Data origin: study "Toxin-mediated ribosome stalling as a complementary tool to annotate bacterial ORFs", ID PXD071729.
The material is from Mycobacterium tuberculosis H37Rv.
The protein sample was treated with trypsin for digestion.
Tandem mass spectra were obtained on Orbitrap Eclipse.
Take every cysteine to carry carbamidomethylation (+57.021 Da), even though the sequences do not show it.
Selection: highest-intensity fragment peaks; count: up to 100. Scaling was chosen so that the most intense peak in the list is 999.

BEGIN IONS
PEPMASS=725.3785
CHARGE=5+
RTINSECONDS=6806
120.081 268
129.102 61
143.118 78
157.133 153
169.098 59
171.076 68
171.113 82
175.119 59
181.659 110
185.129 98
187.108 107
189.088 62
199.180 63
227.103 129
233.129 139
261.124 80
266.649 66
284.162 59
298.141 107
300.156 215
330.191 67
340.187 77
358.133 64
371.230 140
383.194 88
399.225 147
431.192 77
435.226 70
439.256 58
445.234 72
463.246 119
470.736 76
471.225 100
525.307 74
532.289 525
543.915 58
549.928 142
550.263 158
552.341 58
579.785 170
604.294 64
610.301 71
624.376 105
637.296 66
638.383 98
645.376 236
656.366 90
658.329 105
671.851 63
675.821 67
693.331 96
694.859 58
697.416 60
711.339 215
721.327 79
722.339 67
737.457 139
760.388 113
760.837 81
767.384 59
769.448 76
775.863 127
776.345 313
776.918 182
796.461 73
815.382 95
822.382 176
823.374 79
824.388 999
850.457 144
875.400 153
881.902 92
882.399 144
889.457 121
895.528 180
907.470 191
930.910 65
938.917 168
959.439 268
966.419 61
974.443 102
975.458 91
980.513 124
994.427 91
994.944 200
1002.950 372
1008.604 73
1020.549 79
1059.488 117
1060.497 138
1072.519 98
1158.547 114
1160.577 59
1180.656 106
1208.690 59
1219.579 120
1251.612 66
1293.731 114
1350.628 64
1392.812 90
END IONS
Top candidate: LADVVSAIGKPELVIIGANDPEAMFLHTEECRK
Est. probability: 99%
Runners-up: none close
Formula: C159H260N42O50S2
Calculated monoisotopic mass: 3621.8535 Da
Explained intensity: 48%
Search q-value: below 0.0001
Precursor neutral mass: 3621.856 Da
Residues whose order the peaks leave open: L1-A2, V5-A7, G9-E12, L13-V14, C31-K33
Fragment annotation:
immonium F 120.081
y1-H2O+ 129.102
int(IG-CO) 143.118
a2+ 157.133
int(VS-H2O) 169.098
int(IG) 171.113
b2+ 185.129
int(VS) 187.108
int(PE) 227.103
int(PEA) 298.141
b3+ 300.156
int(PEL) 340.187
a4+ 371.230
b4+ 399.225
int(PELV) 439.256
y3-H2O+ 445.234
y3+ 463.246
y13+++ 549.928
y13+++ isotope 550.263
int(PELVI) 552.341
y9++ 610.301
b7+ 656.366
y10++ 675.821
y11++ 711.339
y5+ 721.327
b8+ 769.448
y12++ 775.863
y13-H2O++ 815.382
y6+ 822.382
y13++ 824.388
y14++ 881.902
y14++ isotope 882.399
y15++ 938.917
y7+ 959.439
y16++ 974.443
y17++ 1002.950
y18++ 1059.488
y8+ 1072.519
b12+ 1180.656
y10+ 1350.628
b14+ 1392.812
Another precursor seems to contribute: ESPYFPLHNALFDLPPYR, 3+, precursor 726.03. Ions: y1+ 175.119, y4+ 532.289, y5+ 645.376, y7+ 907.470, y8+ 1020.549